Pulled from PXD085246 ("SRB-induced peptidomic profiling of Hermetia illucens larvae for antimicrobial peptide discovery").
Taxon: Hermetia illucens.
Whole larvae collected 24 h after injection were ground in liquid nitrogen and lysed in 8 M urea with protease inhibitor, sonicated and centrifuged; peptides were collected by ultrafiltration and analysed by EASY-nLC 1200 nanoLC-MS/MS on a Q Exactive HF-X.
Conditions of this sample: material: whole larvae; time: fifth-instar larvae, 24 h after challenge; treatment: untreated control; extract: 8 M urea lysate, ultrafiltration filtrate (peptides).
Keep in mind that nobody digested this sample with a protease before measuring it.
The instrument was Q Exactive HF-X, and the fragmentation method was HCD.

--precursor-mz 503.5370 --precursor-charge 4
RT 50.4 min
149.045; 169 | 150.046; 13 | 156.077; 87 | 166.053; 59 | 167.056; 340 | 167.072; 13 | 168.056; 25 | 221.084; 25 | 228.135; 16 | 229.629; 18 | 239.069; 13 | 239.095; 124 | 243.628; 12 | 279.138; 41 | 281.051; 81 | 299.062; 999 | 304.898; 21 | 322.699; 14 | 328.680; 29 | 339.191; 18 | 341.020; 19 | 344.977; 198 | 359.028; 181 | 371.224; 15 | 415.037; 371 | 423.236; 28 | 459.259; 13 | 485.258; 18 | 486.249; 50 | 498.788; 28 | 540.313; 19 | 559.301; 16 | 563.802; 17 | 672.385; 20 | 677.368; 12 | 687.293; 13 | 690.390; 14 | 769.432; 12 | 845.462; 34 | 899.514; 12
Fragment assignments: 156.077 is y1+ +H, 540.313 is y5+, 677.368 is y6+ +H, 339.191 is y6++, 845.462 is y8+ +PA, 423.236 is y8++, 486.249 is b5+, 243.628 is b5++, 328.680 is b7++ +IG, 769.432 is b8+ +L, 498.788 is b10++ +VQ, 563.802 is y11-NH3++
Proposed peptides: {"PPPGHIGLVQVAPAHGTLLH": "90%"}
Calculated mass: 2010.1163 Da | Intensity explained: 11% | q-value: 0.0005 | Protein match: Uncharacterized protein (HERILL_LOCUS4053, A0A7R8UJ14) | Organism: Hermetia illucens